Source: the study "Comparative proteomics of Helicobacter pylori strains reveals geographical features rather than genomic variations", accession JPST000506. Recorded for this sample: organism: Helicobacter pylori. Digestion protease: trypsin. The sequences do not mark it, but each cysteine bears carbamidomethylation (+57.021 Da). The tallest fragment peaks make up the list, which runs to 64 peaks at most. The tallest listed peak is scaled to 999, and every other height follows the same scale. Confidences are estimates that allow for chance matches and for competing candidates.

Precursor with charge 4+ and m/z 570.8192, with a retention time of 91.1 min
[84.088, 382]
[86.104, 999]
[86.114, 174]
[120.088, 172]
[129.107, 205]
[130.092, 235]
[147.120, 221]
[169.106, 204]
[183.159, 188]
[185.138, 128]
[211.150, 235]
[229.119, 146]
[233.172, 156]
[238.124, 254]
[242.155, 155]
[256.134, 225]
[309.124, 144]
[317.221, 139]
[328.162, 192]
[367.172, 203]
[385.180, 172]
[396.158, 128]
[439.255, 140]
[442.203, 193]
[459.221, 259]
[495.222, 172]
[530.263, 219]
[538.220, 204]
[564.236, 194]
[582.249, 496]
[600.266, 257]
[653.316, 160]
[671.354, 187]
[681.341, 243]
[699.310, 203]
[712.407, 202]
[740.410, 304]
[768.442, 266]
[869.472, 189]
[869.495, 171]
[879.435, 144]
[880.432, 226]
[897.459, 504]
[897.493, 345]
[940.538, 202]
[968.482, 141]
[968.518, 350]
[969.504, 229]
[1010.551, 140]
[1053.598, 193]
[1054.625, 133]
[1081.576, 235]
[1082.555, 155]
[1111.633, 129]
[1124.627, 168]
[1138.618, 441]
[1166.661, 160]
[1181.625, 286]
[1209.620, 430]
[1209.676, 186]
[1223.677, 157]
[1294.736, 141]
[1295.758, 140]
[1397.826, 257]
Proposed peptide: PASEGTGVIAGGSTRPIVELAGIK
Probability: 85%
Mods: none | Calculated monoisotopic mass: 2279.2485 Da | Mass error: -0.4 ppm | Intensity explained: 28% | Observed mass: 2279.248 Da | Residues whose order the peaks leave open: P1-S3, I9-A10, G11-R15, P16-A21, G22-I23
Labelled peaks: 147.120 is y1; 317.221 is y3; 1397.826 is y14; 869.495 is y18++; 256.134 is b3; 385.180 is b4; 442.203 is b5; 600.266 is b7; 699.310 is b8; 671.354 is b15++; 129.107 is y1-H2O; 130.092 is y1-NH3; 712.407 is y7-NH3; 238.124 is b3-H2O; 367.172 is b4-H2O; 582.249 is b7-H2O; 681.341 is b8-H2O; 242.155 is int IAG; 439.255 is int PIVE